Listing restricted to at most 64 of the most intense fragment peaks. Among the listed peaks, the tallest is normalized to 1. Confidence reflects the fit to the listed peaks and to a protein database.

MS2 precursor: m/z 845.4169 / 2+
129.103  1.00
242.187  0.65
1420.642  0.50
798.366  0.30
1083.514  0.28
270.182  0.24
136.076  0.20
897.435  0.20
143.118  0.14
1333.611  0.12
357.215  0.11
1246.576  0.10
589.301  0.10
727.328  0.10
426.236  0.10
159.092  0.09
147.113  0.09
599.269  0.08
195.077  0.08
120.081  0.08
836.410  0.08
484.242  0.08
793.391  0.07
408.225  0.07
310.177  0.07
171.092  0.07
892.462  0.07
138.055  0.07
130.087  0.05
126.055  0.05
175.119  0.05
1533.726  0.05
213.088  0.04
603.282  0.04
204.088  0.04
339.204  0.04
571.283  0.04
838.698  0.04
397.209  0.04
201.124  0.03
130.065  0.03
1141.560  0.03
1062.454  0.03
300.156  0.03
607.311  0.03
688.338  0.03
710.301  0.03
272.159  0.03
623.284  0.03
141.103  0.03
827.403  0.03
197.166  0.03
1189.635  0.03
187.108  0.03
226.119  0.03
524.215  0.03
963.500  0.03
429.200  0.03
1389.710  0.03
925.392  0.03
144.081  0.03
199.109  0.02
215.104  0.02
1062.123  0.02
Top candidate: [Carbamidomethyl]-VLSSYWVAQDSSYK
Estimated confidence: strong
Modified residues: carbamidomethylation on the N-terminus
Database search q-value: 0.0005
Organism: Bombyx mori
Order taken from the database: none
Assigned peaks: a1+ 129.103, y1-NH3+ 130.087, Imm-Y 136.076, y1+ 147.113, Imm-W 159.092, int(LS) 201.124, a2+ 242.187, b2+ 270.182, y2+ 310.177, b3-H2O+ 339.204, b3+ 357.215, y3+ 397.209, b4-H2O+ 426.236, y4+ 484.242, int(SSYW) 524.215, b5-H2O+ 589.301, y5+ 599.269, b5+ 607.311, y6-NH3+ 710.301, y6+ 727.328, b6+ 793.391, y7+ 798.366, precursor-H2O++ 836.410, b7+ 892.462, y8+ 897.435, b8+ 963.500, y9+ 1083.514, y10+ 1246.576, y11+ 1333.611, y12+ 1420.642, y13+ 1533.726

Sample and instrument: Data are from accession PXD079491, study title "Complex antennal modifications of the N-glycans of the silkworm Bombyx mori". The sample derives from Bombyx mori. The sample: extract: HILIC glycopeptide enrichment, trypsin in-solution digest. The protease used was trypsin. Instrument = Q Exactive HF; fragmentation = HCD.